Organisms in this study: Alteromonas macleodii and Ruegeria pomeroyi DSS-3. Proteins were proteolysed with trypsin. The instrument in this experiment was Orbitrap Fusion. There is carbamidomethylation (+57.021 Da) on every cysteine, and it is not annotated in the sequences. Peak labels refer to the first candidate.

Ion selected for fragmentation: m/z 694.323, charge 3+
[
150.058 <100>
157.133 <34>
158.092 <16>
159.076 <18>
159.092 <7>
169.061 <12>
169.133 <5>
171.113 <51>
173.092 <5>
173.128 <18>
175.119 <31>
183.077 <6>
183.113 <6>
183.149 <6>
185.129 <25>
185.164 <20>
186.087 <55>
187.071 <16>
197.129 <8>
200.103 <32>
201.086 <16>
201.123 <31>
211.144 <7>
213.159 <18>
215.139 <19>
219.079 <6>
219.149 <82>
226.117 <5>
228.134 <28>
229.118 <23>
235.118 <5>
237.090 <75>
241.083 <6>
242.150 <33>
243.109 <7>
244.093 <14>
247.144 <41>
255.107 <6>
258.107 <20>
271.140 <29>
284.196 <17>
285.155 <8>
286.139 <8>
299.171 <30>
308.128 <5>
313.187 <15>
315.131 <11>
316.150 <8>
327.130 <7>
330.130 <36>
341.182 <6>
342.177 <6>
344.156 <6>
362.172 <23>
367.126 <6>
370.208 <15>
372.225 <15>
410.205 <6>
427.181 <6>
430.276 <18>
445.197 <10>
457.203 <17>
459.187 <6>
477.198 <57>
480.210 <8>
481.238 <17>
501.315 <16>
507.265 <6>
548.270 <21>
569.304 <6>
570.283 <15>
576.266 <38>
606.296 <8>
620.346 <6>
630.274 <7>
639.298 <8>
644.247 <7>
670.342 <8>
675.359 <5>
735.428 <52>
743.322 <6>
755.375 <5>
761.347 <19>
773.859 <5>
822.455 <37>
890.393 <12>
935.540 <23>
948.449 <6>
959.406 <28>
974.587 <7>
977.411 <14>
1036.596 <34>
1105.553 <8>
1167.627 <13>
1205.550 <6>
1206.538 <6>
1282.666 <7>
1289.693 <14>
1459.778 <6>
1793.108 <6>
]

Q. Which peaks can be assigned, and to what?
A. 150.058: y1 | 219.149: a2 | 237.090: y2 | 477.198: b4 | 247.144: b2 | 576.266: b5 | 330.130: int. VDD | 299.171: int. AIN | 271.140: int. AAQ | 959.406: b9-H2O | 362.172: b3 | 548.270: a5 | 258.107: int. DAA | 761.347: b7 | 313.187: int. QAI | 370.208: int. AINA | 890.393: b8 | 315.131: int. GQE | 445.197: int. ESID | 285.155: int. VGQ | 316.150: int. SID | 606.296: y6 | 342.177: int. AAQA | 219.079: y2-H2O | 459.187: b4-H2O | 344.156: b3-H2O | 308.128: y3

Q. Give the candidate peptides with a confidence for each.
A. FVDDVGQESIDAAQAINASM
How sure: very high, 99%
Close rivals: -
Probably mixed in: AVALGAQHILLGDAEIVAAGGQENMTLSPHAAALR (5+), giving 171.113: b2 | 175.119: y1 | 242.150: b3 | 430.276: y4 | 501.315: y5 | 735.428: y7 | 822.455: y8 | 935.540: y9 | 1036.596: y10 | 1167.627: y11